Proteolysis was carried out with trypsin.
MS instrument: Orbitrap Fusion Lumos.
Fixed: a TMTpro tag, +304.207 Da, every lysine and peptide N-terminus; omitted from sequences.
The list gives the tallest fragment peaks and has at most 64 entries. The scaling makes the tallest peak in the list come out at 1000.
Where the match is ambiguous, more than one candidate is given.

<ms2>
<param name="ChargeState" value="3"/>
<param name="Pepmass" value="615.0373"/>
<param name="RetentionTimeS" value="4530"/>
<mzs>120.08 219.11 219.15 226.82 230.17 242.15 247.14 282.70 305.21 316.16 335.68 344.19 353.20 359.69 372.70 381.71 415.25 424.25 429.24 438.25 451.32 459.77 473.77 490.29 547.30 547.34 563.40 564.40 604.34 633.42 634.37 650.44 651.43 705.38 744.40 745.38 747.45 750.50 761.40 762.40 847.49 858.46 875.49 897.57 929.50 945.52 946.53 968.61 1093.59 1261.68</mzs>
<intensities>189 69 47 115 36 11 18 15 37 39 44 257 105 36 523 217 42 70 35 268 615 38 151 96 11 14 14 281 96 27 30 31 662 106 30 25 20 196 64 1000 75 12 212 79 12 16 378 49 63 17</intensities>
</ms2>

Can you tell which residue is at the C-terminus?
Lysine, written K.

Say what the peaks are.
y1 451.32, y2 564.40, y2(2+) 282.70, y3 651.43, y4 750.50, y5 897.57, y6 968.61, b2 490.29, b3 604.34, b4 705.38, b5 762.40, b6 875.49, b7 946.53, b8 1093.59, y3-18 633.42, b5-18 744.40, b5-17 745.38, b6-17 858.46, b7-17 929.50, b10-18 1261.68, a6 847.49, int AF 219.11, int FV-28 219.15, int GIA 242.15, int FV 247.14, immonium F 120.08, intact tag 305.21

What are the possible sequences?
- GQNTGIAFVSLK: 0.99

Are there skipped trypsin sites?
No site was missed.

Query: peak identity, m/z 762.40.
The ion b5 accounts for m/z 762.40: the first 5 residues (GQNTG), charge 1+.

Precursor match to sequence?
The expected m/z is 615.0360, making the error +2.2 ppm.